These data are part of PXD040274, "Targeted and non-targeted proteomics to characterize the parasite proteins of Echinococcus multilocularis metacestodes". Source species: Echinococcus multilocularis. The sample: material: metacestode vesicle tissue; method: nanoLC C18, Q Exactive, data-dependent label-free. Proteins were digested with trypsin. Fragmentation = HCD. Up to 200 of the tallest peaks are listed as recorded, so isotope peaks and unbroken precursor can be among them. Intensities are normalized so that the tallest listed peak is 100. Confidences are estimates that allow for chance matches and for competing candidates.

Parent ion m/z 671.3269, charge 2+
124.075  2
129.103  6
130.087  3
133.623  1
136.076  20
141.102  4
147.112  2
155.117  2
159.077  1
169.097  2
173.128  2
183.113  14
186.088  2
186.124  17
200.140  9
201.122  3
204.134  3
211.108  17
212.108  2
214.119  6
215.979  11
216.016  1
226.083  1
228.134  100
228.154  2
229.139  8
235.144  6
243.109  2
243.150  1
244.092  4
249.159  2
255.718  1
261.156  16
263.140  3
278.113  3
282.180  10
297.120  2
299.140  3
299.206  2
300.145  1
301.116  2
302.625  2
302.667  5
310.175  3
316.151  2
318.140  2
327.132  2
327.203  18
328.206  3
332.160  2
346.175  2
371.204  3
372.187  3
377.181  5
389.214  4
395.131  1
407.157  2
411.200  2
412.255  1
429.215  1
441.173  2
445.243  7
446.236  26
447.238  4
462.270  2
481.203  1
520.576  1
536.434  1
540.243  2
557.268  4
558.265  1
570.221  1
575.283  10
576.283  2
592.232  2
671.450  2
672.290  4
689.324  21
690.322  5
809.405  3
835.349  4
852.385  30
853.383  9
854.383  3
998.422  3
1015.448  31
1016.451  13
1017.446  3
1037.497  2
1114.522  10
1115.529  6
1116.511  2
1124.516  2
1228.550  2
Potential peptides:
* INVYYNEGQGGK (0.99)
Mods: none; Elemental formula: C59H88N16O20; Cleavages seen: 11 of 11; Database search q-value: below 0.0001; Protein match: Tubulin beta-3 chain (TUB-3, Q9NFZ5); Measured neutral mass: 1340.639 Da
Fragment matches: {"129.10": "y1-18", "130.09": "y1-17", "136.08": "imm. Y", "147.11": "y1", "186.09": "internal GQ", "186.12": "y2-18", "200.14": "a2", "204.13": "y2", "211.11": "b2-17", "214.12": "internal NV", "226.08": "internal NE-18", "228.13": "b2", "229.14": "b2+i", "235.14": "internal VY-28", "243.11": "internal GQG", "244.09": "internal NE", "261.16": "y3", "263.14": "internal VY", "278.11": "internal YN", "299.14": "internal YY-28", "299.21": "a3", "301.12": "internal NEG", "310.18": "b3-17", "327.13": "internal YY", "327.20": "b3", "328.21": "b3+i", "371.20": "y4-18", "372.19": "y4-17", "377.18": "internal NVY", "389.21": "y4", "407.16": "internal YNE", "446.24": "y5", "447.24": "y5+i", "540.24": "internal NVYY", "557.27": "y6-18", "570.22": "internal YYNE", "575.28": "y6", "576.28": "y6+i", "689.32": "y7", "690.32": "y7+i", "852.39": "y8", "853.38": "y8+i", "854.38": "y8+2i", "998.42": "y9-17", "1015.45": "y9", "1016.45": "y9+i", "1017.45": "y9+2i", "1114.52": "y10", "1115.53": "y10+i", "1228.55": "y11"}